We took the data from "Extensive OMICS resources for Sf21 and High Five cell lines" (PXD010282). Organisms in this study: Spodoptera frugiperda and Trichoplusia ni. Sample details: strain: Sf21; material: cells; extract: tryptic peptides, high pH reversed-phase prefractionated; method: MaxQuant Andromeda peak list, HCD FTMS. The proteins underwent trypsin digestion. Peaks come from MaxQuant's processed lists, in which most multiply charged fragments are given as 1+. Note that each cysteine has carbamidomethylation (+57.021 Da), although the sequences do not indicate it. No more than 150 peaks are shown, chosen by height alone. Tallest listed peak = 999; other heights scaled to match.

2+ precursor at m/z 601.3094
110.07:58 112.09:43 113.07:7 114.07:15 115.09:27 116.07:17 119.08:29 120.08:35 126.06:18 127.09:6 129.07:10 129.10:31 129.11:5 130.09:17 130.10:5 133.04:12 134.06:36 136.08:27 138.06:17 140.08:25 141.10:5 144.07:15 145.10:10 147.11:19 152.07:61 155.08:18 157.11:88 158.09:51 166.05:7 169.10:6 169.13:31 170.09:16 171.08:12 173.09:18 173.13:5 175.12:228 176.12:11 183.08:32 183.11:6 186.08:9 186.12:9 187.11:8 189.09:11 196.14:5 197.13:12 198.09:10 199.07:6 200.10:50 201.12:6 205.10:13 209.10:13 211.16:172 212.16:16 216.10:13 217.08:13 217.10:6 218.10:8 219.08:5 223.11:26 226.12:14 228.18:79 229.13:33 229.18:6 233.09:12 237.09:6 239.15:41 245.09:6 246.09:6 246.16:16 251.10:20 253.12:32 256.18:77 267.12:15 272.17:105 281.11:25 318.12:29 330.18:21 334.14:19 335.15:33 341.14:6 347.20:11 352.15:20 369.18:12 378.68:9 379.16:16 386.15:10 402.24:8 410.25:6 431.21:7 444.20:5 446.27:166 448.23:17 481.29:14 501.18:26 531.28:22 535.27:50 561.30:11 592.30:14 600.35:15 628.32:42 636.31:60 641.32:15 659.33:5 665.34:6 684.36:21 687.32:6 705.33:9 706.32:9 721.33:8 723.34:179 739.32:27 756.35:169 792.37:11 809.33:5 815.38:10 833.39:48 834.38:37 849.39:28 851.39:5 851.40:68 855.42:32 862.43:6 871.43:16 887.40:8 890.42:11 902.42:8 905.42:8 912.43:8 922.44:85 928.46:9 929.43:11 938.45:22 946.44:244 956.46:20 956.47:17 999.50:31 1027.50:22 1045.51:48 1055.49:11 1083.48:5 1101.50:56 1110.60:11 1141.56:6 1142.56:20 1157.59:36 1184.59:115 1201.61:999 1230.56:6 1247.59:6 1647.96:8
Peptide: RVPGACDVTAR (99%)
Formula: C48H84N18O16S | Mass error: +0.8 ppm | Intensity explained: 51% | Cleavages seen: 10 of 10 | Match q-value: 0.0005 | Stretches of unproven order: none
Ions assigned: 175.12 [y1]; 246.16 [y2]; 347.20 [y3]; 446.27 [y4]; 561.30 [y5]; 721.33 [y6]; 792.37 [y7]; 849.39 [y8]; 946.44 [y9]; 1045.51 [y10]; 256.18 [b2]; 410.25 [b4]; 481.29 [b5]; 641.32 [b6]; 756.35 [b7]; 378.68 [b7^2]; 855.42 [b8]; 956.46 [b9]; 1027.50 [b10]; 157.11 [y1-H2O]; 158.09 [y1-NH3]; 229.13 [y2-NH3]; 330.18 [y3-NH3]; 239.15 [b2-NH3]; 739.32 [b7-NH3]; 938.45 [b9-H2O]; 129.11 [a1]; 228.18 [a2]; 999.50 [a10]; 592.30 [p-H2O^2]; 1201.61 [p]; 226.12 [internal PGA]; 386.15 [internal PGAC]; 501.18 [internal PGACD]; 112.09 [imm R-NH3]; 133.04 [imm C(cam)]; 176.12 [y1+i]; 229.18 [a2+i]